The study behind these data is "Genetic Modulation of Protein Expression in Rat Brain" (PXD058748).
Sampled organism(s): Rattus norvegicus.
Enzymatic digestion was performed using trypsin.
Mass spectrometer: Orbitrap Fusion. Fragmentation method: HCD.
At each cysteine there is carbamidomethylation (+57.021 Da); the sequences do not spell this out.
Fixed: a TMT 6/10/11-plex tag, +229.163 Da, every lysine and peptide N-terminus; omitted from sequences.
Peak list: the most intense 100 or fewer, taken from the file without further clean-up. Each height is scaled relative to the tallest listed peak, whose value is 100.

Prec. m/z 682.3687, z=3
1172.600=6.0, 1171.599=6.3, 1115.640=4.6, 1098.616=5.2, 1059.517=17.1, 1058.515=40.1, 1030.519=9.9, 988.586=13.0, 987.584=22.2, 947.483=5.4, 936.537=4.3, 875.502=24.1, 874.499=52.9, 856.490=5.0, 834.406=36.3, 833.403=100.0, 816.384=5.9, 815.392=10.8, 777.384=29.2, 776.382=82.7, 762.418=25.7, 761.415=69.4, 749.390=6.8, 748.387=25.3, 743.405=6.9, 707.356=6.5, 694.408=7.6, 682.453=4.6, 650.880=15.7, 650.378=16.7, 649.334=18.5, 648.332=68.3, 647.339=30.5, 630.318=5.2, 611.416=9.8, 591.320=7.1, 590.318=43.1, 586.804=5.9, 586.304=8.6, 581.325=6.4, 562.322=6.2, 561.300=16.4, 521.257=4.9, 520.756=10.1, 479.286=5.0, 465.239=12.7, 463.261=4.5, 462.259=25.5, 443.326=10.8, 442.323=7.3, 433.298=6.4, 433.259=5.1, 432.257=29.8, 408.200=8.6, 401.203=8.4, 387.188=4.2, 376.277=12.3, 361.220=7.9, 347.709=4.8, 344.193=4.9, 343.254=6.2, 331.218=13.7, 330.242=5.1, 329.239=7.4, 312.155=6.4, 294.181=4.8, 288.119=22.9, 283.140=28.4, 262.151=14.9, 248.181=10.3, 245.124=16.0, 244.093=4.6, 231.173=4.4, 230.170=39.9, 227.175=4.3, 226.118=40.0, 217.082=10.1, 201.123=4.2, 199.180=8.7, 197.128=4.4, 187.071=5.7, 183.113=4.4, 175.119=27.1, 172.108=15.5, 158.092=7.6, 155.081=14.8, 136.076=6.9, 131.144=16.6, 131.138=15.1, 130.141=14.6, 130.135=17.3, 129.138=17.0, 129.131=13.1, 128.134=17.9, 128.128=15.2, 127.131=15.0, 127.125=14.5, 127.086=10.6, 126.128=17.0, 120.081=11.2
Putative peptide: TMQGEGPQLLLSEAVSR
Reliability: very high, 99%
Precursor mass error: +0.8 ppm
Share of listed intensity explained: 85%
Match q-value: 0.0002
Precursor neutral mass: 2044.084 Da
Order not fixed by the main ion series: none
Peak assignments: 833.40 -> b6 | 776.38 -> b5 | 761.42 -> y7 | 648.33 -> y6 | 874.50 -> y8 | 590.32 -> b3 | 1058.52 -> b8 | 226.12 -> int PQ | 230.17 -> whole tag | 834.41 -> b6 13C | 647.34 -> b4 | 432.26 -> y4 | 777.38 -> b5 13C | 283.14 -> int GPQ | 175.12 -> y1 | 762.42 -> y7 13C | 462.26 -> b2 | 748.39 -> a5 | 875.50 -> y8 13C | 288.12 -> int SEA | 987.58 -> y9 | 649.33 -> y6 13C | 128.13 -> reporter | 130.14 -> reporter | 1059.52 -> b8 13C | 129.14 -> reporter | 126.13 -> reporter | 131.14 -> reporter | 561.30 -> y5 | 245.12 -> y2-NH3 | 172.11 -> y3-H2O 2+ | 128.13 -> reporter | 131.14 -> reporter | 127.13 -> reporter | 262.15 -> y2 | 155.08 -> int GP | 130.14 -> reporter | 127.13 -> reporter | 331.22 -> b1 | 129.13 -> reporter | 988.59 -> y9 13C | 815.39 -> b6-H2O | 127.09 -> int GP-CO | 217.08 -> int SE | 1030.52 -> a8 | 199.18 -> int LL-CO | 401.20 -> int LSEA | 361.22 -> y3 | 158.09 -> y1-NH3 | 591.32 -> b3 13C | 743.41 -> y7-H2O | 749.39 -> a5 13C | 1171.60 -> b9 | 562.32 -> a3 | 1172.60 -> b9 13C | 816.38 -> b6-NH3 | 187.07 -> int GE | 1098.62 -> y10-NH3 | 630.32 -> b4-NH3 | 433.26 -> y4 13C | 856.49 -> y8-H2O | 344.19 -> y3-NH3 | 244.09 -> int GEG | 1115.64 -> y10 | 463.26 -> b2 13C | 231.17 -> whole tag 13C | 183.11 -> int LS-H2O | 227.18 -> int LL | 201.12 -> int LS | 387.19 -> int SEAV